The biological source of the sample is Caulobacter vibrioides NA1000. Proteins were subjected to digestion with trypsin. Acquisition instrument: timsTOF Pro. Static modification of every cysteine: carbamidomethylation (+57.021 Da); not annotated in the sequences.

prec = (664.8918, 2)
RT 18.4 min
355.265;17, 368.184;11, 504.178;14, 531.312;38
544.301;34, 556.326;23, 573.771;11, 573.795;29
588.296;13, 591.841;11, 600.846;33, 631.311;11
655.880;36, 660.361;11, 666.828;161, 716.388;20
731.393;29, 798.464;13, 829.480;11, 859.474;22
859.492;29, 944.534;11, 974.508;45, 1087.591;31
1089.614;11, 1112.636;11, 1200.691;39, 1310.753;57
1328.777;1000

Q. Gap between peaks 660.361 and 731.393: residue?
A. The difference is 71.032, which corresponds to alanine (A), residue mass 71.037.

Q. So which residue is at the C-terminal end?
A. Lysine, written K.

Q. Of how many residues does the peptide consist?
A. The peptide is 12 residues long.

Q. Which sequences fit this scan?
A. {"KIIDKAELEAAK": "very high"}

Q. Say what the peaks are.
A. {"355.265": "b3", "531.312": "y5", "544.301": "y10++", "556.326": "b10++", "591.841": "b11++", "600.846": "y11++", "655.880": "parent-H2O++", "660.361": "y6", "731.393": "y7", "798.464": "b7", "859.492": "y8", "974.508": "y9", "1087.591": "y10", "1200.691": "y11", "1328.777": "parent"}